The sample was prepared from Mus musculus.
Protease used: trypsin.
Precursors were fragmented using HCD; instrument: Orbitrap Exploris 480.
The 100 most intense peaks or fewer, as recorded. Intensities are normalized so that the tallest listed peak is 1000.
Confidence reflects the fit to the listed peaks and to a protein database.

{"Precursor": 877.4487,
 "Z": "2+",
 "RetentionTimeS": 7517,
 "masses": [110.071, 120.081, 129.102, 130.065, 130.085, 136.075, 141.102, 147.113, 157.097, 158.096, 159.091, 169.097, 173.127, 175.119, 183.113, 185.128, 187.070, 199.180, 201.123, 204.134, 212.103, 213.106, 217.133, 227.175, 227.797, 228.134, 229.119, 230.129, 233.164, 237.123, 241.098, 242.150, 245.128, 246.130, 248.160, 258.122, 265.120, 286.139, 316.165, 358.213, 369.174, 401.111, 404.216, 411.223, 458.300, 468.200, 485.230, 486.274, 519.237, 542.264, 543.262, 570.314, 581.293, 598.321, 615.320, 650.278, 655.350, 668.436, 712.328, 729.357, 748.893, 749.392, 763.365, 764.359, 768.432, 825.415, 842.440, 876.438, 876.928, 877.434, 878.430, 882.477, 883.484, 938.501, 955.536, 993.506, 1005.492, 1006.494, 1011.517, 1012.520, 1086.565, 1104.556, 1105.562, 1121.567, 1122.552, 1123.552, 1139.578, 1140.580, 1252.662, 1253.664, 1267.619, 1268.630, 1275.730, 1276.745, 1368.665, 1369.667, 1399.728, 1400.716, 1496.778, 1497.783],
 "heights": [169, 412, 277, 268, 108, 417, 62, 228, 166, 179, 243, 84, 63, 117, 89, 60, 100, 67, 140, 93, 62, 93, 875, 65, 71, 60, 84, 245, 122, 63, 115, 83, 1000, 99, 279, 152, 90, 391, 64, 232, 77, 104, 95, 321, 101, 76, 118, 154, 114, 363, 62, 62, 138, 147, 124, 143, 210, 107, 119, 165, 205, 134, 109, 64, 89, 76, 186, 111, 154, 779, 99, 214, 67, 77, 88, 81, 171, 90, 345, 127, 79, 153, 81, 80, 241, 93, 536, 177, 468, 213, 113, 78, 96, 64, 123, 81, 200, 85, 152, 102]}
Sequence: WAPFIQENLLMYTK (0.99)
Elemental formula: C84H124N18O21S | Calculated mass: 1752.8909 Da | Precursor mass error: -4.6 ppm | Bonds covered: 12 of 13 | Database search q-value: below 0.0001 | Precursor neutral mass: 1752.883 Da | Residues the ladder does not order: W1-A2
Fragment ions:
m/z 120.081: immonium F
m/z 129.102: y1-H2O
m/z 130.085: y1-NH3
m/z 136.075: immonium Y
m/z 147.113: y1
m/z 159.091: immonium W
m/z 230.129: a2
m/z 248.160: y2
m/z 258.122: b2
m/z 316.165: internal APF
m/z 358.213: internal PFI
m/z 411.223: y3
m/z 486.274: internal PFIQ
m/z 542.264: y4
m/z 655.350: y5
m/z 729.357: internal PFIQEN
m/z 748.893: y12++
m/z 749.392: y12++ iso1
m/z 768.432: y6
m/z 882.477: y7
m/z 883.484: y7 iso1
m/z 993.506: y8-H2O
m/z 1011.517: y8
m/z 1012.520: y8 iso1
m/z 1121.567: y9-H2O
m/z 1122.552: y9-NH3
m/z 1123.552: y9-NH3 iso1
m/z 1139.578: y9
m/z 1140.580: y9 iso1
m/z 1252.662: y10
m/z 1253.664: y10 iso1
m/z 1399.728: y11
m/z 1496.778: y12
m/z 1497.783: y12 iso1
Further peaks fit a co-eluting peptide: VGEVTYVELLMDAEGK/2 at m/z 876.94, with b2 157.097, y2 204.134, b3 286.139, y4 404.216, y5 519.237, y6 650.278, y7 763.365, b8 877.434, y9 1005.492, y10 1104.556, y11 1267.619, y12 1368.665